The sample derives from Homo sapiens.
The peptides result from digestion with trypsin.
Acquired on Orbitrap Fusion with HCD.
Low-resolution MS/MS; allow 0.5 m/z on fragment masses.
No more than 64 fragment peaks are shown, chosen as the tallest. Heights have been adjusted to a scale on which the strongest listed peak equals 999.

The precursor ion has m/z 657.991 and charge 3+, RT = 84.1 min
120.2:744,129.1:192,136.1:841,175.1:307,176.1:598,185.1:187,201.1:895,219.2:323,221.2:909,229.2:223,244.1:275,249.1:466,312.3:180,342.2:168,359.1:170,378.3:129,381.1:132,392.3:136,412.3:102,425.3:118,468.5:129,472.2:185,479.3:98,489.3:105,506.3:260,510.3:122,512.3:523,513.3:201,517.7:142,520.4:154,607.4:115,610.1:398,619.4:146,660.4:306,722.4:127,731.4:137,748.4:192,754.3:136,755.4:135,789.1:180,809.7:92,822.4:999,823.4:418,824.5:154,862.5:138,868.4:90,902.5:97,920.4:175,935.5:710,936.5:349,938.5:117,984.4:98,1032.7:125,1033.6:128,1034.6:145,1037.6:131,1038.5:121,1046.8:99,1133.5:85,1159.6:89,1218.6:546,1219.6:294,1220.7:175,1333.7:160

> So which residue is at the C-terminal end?
That is arginine (R).

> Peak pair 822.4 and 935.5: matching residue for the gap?
Gap of 113.1 observed, consistent with residue mass 113.1 for leucine or isoleucine (L/I).

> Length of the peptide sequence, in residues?
16 residues long.

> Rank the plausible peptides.
1) FTFDQDPSVLYFSIHR (prob. 0.99)

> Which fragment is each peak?
- y1 +R, 175.1
- y2 +H, 312.3
- y3 +I, 425.3
- y4 +S, 512.3
- y6 +YF, 822.4
- y7 +L, 935.5
- y7^2, 468.5
- y8 +V, 1034.6
- y8^2, 517.7
- y10 +PS, 1218.6
- y10^2, 610.1
- y11 +D, 1333.7
- y12^2 +Q, 731.4
- y13^2 +D, 789.1
- y14^2 +F, 862.5
- b2 +FT, 249.1
- b6, 754.3
- b8 +PS, 938.5
- b9 +V, 1037.6
- b9-H2O^2, 510.3
- b10-NH3, 1133.5
- a2, 221.2
- Imm-F, 120.2
- Imm-Y, 136.1
- y4 M+1, 513.3
- y6 M+1, 823.4
- y7 M+1, 936.5
- y10 M+1, 1219.6

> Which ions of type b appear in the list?
b2, b6, b8 and b9.